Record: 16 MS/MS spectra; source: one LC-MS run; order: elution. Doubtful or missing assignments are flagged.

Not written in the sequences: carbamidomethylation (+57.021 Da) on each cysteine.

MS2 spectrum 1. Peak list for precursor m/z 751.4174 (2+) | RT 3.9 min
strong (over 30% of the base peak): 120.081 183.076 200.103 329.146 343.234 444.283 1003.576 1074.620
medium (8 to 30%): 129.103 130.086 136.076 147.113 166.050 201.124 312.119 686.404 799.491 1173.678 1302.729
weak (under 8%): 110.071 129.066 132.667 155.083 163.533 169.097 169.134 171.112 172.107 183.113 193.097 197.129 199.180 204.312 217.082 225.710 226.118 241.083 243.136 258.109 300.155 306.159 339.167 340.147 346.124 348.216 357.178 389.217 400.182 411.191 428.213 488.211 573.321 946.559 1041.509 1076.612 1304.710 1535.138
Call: AQEVAGFLLETPVK
Confidence: 0.99
Other contenders: none in contention
Matched peaks: b2 at 200.103, b3 at 329.146, y10 at 1074.620, b2-NH3 at 183.076, y9 at 1003.576, imm. F at 120.081, y3 at 343.234, y4 at 444.283, y12 at 1302.729, y1 at 147.113, y11 at 1173.678, y6 at 686.404, y7 at 799.491, y1-H2O at 129.103, y1-NH3 at 130.086, b3-NH3 at 312.119, b4 at 428.213, QE internal at 258.109, PV internal at 197.129, y5 at 573.321, QEV internal at 357.178, b4-NH3 at 411.191, PV-CO internal at 169.134, b10-NH3 at 1041.509, EVA internal at 300.155, AGFL internal at 389.217, a2 at 172.107, QEV-H2O internal at 339.167, y8 at 946.559, VA internal at 171.112, AG internal at 129.066, LE internal at 243.136

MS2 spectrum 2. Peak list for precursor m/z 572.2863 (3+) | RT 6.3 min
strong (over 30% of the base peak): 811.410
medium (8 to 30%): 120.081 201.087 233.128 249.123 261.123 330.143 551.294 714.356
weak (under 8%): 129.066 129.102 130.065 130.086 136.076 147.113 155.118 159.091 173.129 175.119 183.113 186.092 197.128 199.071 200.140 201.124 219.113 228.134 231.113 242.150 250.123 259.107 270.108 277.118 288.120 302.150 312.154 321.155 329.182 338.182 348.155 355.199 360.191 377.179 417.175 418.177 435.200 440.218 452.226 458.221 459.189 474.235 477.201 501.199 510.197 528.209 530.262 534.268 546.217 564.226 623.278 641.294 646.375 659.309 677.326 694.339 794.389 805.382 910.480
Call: EFAESIQVPYVNYR
Confidence: 0.99
Other contenders: none in contention
Matched peaks: y6 at 811.410, y4 at 551.294, y5 at 714.356, PY-CO internal at 233.128, AE internal at 201.087, PY internal at 261.123, b3-H2O at 330.143, imm. F at 120.081, a2 at 249.123, y7 at 910.480, y3 at 452.226, b5-H2O at 546.217, b5 at 564.226, AES-H2O internal at 270.108, SI-CO internal at 173.129, imm. Y at 136.076, b3 at 348.155, y1 at 175.119, SI internal at 201.124, AES internal at 288.120, b4-H2O at 459.189, SIQ internal at 329.182, b6-H2O at 659.309, IQ internal at 242.150, y2 at 338.182, b2 at 277.118, y6-NH3 at 794.389, y3-NH3 at 435.200, b4 at 477.201, QV-CO internal at 200.140, SI-H2O internal at 183.113, y2-NH3 at 321.155, FA internal at 219.113, PYVN internal at 474.235, VPY internal at 360.191, QV internal at 228.134, b2-H2O at 259.107, y4-NH3 at 534.268, b7 at 805.382, VP internal at 197.128, YVN internal at 377.179

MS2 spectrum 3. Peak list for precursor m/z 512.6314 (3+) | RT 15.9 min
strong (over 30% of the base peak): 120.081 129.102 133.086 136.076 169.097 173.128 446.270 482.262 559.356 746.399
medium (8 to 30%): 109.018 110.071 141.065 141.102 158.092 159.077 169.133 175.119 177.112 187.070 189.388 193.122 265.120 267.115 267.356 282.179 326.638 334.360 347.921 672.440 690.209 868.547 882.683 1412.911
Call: GEPAIAEPVLLGITR
Confidence: 0.90
Other contenders: none in contention
Matched peaks: y4 at 446.270, y5 at 559.356, PAIAE internal at 482.262, y1-NH3 at 158.092, y1 at 175.119, a2 at 159.077, y6 at 672.440, PAI internal at 282.179, y8 at 868.547, b2 at 187.070

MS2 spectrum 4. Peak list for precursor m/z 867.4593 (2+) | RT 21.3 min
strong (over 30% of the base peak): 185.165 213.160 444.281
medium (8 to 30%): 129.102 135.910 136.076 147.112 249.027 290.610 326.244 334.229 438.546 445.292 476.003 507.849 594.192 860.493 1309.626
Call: IVIVDFNETCVPSLK
Confidence: 0.90
Other contenders: none in contention
Matched peaks: b2 at 213.160, y4 at 444.281, a2 at 185.165, b3 at 326.244, y1-H2O at 129.102, y1 at 147.112

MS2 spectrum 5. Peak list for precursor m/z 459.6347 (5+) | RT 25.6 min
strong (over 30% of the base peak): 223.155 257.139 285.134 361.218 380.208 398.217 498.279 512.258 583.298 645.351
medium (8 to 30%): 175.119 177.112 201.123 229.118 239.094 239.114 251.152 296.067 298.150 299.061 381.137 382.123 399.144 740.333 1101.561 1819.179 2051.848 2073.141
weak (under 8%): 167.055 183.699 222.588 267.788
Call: HFLNAVCTHILDLDFHSVR
Confidence: 0.99
Other contenders: none in contention
Matched peaks: b2 at 285.134, y3 at 361.218, b5 at 583.298, y4 at 498.279, b4 at 512.258, HI-CO internal at 223.155, a2 at 257.139, b3-H2O at 380.208, b3 at 398.217, y5 at 645.351, CTH internal at 399.144, y1 at 175.119, y9 at 1101.561, LD-CO internal at 201.123, LD internal at 229.118, TH internal at 239.114, HI internal at 251.152

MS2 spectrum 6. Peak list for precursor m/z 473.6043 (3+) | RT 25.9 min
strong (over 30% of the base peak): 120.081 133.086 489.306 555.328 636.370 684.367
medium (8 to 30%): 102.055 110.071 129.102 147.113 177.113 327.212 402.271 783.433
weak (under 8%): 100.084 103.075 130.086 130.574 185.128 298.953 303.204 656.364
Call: RGLIDEVFSVGVK
Confidence: 0.99
Other contenders: none in contention
Matched peaks: imm. F at 120.081, b6 at 684.367, b5 at 555.328, y6 at 636.370, y5 at 489.306, imm. E at 102.055, y1 at 147.113, y1-H2O at 129.102, y4 at 402.271, b3 at 327.212, b7 at 783.433, y3 at 303.204, y1-NH3 at 130.086

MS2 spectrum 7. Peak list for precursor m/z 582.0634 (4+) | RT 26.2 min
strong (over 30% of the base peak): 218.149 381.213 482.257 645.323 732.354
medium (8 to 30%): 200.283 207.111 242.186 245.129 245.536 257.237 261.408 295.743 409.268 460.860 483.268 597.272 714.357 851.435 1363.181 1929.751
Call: KLPFVSPHQFILDASYTYAK
Confidence: 0.90
Other contenders: none in contention
Matched peaks: y4 at 482.257, y6 at 732.354, y2 at 218.149, y3 at 381.213, y5 at 645.323, b2 at 242.186, PF internal at 245.129

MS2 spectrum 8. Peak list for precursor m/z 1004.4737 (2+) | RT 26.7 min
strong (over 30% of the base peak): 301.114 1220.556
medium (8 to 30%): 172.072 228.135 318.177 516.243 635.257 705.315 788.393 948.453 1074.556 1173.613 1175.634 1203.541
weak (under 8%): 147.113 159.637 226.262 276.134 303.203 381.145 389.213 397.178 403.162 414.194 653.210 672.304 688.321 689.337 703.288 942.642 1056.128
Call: NGELFQVPFGDVSANDNGK
Confidence: 0.90
Other contenders: none in contention
Matched peaks: y12 at 1220.556, b3 at 301.114, b2 at 172.072, QV internal at 228.135, y12-NH3 at 1203.541, y7 at 705.315, y3 at 318.177, PFGDV internal at 516.243, b7 at 788.393, b6-NH3 at 672.304, b4 at 414.194, FQ internal at 276.134, y1 at 147.113

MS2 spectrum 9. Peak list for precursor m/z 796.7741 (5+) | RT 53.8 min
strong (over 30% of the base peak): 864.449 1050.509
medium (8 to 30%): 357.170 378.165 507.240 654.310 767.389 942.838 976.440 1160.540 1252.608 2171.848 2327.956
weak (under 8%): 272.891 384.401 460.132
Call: HTEKPFENEYYNKEEEGIYVDITTGEPLFSSADK
Confidence: 0.60
Other contenders: something unlisted, probability 0.40
Matched peaks: y8 at 864.449, y10 at 1050.509, y6 at 654.310, YVD internal at 378.165, y7 at 767.389, y12 at 1252.608, y5 at 507.240

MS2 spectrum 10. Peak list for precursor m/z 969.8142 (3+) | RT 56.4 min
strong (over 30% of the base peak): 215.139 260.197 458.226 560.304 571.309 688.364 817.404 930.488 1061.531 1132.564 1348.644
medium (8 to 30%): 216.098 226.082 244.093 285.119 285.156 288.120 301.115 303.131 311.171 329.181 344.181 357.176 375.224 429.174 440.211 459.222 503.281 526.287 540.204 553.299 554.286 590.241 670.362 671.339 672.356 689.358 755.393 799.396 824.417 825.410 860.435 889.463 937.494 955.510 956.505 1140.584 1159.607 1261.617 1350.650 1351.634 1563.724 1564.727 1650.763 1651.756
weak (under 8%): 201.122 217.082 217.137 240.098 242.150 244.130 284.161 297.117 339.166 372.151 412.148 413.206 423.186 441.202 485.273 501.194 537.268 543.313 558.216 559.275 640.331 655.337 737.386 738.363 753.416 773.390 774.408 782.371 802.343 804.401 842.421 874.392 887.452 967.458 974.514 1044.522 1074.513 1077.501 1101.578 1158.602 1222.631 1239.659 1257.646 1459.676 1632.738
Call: TIENITTSIQGVSSQSEAMIEQGQDIK
Confidence: 0.99
Other contenders: none in contention
Matched peaks: y7 at 817.404, y8 at 930.488, y5 at 560.304, y10 at 1132.564, y9 at 1061.531, y12 at 1348.644, b2 at 215.139, b5 at 571.309, y2 at 260.197, y6 at 688.364, b4 at 458.226, y15 13C at 1651.756, y6-NH3 at 671.339, y11 at 1261.617, y3 at 375.224, y15 at 1650.763, EN internal at 244.093, b4-H2O at 440.211, IEN internal at 357.176, b5-NH3 at 554.286, b6 at 672.356, b3 at 344.181, SQ internal at 216.098, b7-H2O at 755.393, SEA internal at 288.120, NIT-H2O internal at 311.171, y7-H2O at 799.396, GQD internal at 301.115, y14 13C at 1564.727, NIT internal at 329.181, b9-NH3 at 956.505, EN-H2O internal at 226.082, b8 at 860.435, b9-H2O at 955.510, QGV internal at 285.156, b11-H2O at 1140.584, y14 at 1563.724, y4 at 503.281, SSQ-H2O internal at 285.119, SSQ internal at 303.131, QGQD internal at 429.174, b5-H2O at 553.299, b4-NH3 at 441.202, b11 at 1158.602, b6-NH3 at 655.337, a5 at 543.313, IEN-H2O internal at 339.166, SE internal at 217.082, y4-H2O at 485.273, b12-H2O at 1239.659, b10 at 1101.578, y13-NH3 at 1459.676, y15-H2O at 1632.738, y14++ at 782.371, GVS internal at 244.130, IQ internal at 242.150, b8-H2O at 842.421, SI internal at 201.122

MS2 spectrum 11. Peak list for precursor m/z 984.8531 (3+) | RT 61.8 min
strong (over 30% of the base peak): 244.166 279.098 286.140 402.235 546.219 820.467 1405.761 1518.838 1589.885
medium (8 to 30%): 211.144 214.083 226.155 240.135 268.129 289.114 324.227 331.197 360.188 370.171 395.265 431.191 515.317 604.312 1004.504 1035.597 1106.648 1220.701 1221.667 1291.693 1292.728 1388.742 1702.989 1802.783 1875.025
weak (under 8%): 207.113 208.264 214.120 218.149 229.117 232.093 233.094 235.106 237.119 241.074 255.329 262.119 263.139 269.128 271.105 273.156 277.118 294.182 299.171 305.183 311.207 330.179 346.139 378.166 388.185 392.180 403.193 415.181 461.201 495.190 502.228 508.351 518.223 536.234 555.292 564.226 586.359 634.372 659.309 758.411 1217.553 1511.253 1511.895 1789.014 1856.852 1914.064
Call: EGVYDLSFEPILALNANASKPHALPSAK
Confidence: 0.99
Other contenders: none in contention
Matched peaks: y4 at 402.235, y8 at 820.467, b3 at 286.140, b5-H2O at 546.219, y14 at 1405.761, YD internal at 279.098, y16 at 1589.885, y15 at 1518.838, PILA internal at 395.265, y5 at 515.317, y10 at 1035.597, b3-H2O at 268.129, y13 at 1291.693, PIL internal at 324.227, b4-H2O at 431.191, KP internal at 226.155, y11 at 1106.648, PI internal at 211.144, y14-NH3 at 1388.742, y17 at 1702.989, SF-CO internal at 207.113, VYD internal at 378.166, PILAL internal at 508.351, b5 at 564.226, SFEP internal at 461.201, y6 at 586.359, y3 at 305.183, FE internal at 277.118, DL internal at 229.117, YDL internal at 392.180, a5 at 536.234, b6-H2O at 659.309, SF internal at 235.106, ALN internal at 299.171, VY internal at 263.139, y2 at 218.149

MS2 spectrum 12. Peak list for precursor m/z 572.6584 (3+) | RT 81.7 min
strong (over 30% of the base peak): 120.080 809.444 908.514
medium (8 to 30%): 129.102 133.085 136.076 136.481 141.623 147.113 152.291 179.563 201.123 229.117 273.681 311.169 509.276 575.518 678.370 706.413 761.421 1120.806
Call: VPTPNVSLVDLSLSFK
Confidence: 0.90
Other contenders: none in contention
Matched peaks: y7 at 809.444, y8 at 908.514, imm. F at 120.080, b5 at 509.276, PNV internal at 311.169, SL internal at 201.123, y1-H2O at 129.102, y1 at 147.113, DL internal at 229.117

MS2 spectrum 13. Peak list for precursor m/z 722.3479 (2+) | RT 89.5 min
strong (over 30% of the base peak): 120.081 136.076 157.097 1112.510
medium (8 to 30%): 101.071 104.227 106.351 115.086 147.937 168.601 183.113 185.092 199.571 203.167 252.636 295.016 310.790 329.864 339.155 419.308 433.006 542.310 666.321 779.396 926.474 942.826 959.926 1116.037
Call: SPFDAFLGAEFSR
Confidence: 0.90
Other contenders: none in contention
Matched peaks: imm. F at 120.081, a2 at 157.097, y6 at 666.321, y8 at 926.474, y7 at 779.396, b2 at 185.092

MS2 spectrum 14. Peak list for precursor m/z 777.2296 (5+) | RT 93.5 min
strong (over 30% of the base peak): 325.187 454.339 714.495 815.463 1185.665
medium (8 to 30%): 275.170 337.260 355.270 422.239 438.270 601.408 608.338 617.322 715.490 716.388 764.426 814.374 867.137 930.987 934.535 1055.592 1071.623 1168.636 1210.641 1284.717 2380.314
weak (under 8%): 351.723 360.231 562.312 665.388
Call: KLIVFLNENNVPVQLTSISAPEHKFEGLTQIFQK
Confidence: 0.90
Other contenders: none in contention
Matched peaks: PVQ internal at 325.187, b4 at 454.339, b10 at 1185.665, b6 at 714.495, b5 at 601.408, PVQL internal at 438.270, b3 at 355.270, y10 at 1210.641, y6 at 764.426, y8 at 934.535, b9 at 1071.623, b10-NH3 at 1168.636, y2 at 275.170, b3-H2O at 337.260, b19++ at 1055.592, b11 at 1284.717, y3 at 422.239, IVF internal at 360.231

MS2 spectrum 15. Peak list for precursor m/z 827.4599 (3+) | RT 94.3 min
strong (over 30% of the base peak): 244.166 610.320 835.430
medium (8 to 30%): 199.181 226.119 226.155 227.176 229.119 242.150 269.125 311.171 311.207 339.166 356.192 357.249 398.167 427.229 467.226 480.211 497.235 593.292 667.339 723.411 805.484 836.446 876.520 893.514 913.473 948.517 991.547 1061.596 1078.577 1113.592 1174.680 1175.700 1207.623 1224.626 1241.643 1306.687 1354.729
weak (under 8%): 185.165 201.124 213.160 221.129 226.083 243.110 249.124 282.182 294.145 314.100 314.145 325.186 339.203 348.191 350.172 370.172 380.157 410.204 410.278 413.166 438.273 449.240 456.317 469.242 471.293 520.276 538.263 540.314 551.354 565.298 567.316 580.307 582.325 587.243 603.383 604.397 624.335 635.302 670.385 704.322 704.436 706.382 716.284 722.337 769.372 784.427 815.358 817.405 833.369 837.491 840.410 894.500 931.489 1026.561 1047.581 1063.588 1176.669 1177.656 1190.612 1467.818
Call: LLPGNEVIGPAIVESDATTFVIPK
Confidence: 0.99
Other contenders: none in contention
Matched peaks: y2 at 244.166, PGNEVI internal at 610.320, PGNEV internal at 497.235, y3 at 357.249, PGNE internal at 398.167, a2 at 199.181, y10 at 1078.577, y11 at 1207.623, b11 at 1061.596, b7 at 723.411, y2-H2O at 226.155, y7 at 805.484, y8 at 876.520, GPA internal at 226.119, b12 at 1174.680, b2 at 227.176, b9 at 893.514, PGN internal at 269.125, y12 at 1306.687, y9 at 991.547, y6 at 704.436, IGPA internal at 339.203, y5 at 603.383, y4 at 456.317, b7-NH3 at 706.382, TTFV internal at 449.240, TFV internal at 348.191, b6 at 624.335, TTF internal at 350.172, PAI internal at 282.182

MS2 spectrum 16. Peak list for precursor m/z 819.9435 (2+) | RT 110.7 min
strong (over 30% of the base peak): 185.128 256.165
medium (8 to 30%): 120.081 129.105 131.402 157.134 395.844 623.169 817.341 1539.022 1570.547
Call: ALALFSGGLDSLLSM(ox)K
Confidence: 0.60
Other contenders: something unlisted, probability 0.40
Matched peaks: b3 at 256.165, b2 at 185.128, imm. F at 120.081, a2 at 157.134

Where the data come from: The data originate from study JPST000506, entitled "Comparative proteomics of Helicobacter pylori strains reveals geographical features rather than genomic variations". Proteins were subjected to digestion with trypsin.